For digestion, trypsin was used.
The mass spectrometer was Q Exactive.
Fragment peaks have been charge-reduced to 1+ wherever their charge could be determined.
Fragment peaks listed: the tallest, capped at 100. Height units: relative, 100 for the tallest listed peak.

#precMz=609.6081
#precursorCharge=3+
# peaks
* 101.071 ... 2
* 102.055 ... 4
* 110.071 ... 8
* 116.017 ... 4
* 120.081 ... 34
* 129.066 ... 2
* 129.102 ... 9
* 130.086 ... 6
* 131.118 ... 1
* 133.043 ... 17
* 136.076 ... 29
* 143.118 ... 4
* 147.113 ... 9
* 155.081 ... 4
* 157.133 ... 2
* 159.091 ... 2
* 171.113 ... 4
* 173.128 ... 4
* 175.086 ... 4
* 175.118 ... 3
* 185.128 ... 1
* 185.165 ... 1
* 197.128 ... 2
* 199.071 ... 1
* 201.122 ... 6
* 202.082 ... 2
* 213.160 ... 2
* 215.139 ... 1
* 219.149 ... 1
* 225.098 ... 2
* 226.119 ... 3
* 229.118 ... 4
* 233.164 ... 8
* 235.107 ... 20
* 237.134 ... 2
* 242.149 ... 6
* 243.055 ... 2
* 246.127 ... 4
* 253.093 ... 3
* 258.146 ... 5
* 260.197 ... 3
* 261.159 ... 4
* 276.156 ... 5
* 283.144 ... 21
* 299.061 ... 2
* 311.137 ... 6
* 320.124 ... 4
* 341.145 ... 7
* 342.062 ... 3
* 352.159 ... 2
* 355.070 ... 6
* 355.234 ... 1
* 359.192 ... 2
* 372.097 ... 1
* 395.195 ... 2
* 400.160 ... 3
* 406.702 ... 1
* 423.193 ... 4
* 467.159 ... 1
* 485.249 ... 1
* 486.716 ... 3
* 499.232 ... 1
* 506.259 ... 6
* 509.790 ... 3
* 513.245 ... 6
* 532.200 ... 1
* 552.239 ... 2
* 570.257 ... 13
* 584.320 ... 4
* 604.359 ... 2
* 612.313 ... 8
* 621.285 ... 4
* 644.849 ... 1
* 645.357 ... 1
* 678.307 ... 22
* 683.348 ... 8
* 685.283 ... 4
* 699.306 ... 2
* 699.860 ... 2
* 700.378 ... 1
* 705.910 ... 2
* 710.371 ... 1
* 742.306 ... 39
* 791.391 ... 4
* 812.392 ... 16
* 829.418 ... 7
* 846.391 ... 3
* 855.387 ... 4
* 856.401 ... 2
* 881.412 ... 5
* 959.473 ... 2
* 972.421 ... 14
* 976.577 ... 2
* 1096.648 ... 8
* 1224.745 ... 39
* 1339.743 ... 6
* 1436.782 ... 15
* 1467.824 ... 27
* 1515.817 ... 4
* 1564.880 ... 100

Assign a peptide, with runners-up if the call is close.
LFDHVAEC[Carbamidomethyl]LGDFM[Oxidation]EK (prob. 99%)

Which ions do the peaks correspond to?
imm(E)	102.055
imm(H)	110.071
imm(F)	120.081
y(1)-H2O+	129.102
y(1)-NH3+	130.086
imm(C(cam))	133.043
y(1)+	147.113
a(2)+	233.164
y(2)-H2O+	258.146
b(2)+	261.159
y(2)+	276.156
int GDF	320.124
int DHV	352.159
y(3)-CH4SO+	359.192
int FDH	400.160
b(7)++	406.702
y(3)+	423.193
int GDFM[Oxidation]	467.159
a(4)+	485.249
b(8)++	486.716
int FDHV	499.232
y(4)-CH4SO+	506.259
b(4)+	513.245
y(4)+	570.257
a(5)+	584.320
b(5)+	612.313
y(5)-CH4SO+	621.285
y(6)-CH4SO+	678.307
b(6)+	683.348
y(5)+	685.283
y(6)+	742.306
y(7)-CH4SO+	791.391
b(7)+	812.392
y(7)+	855.387
b(8)+	972.421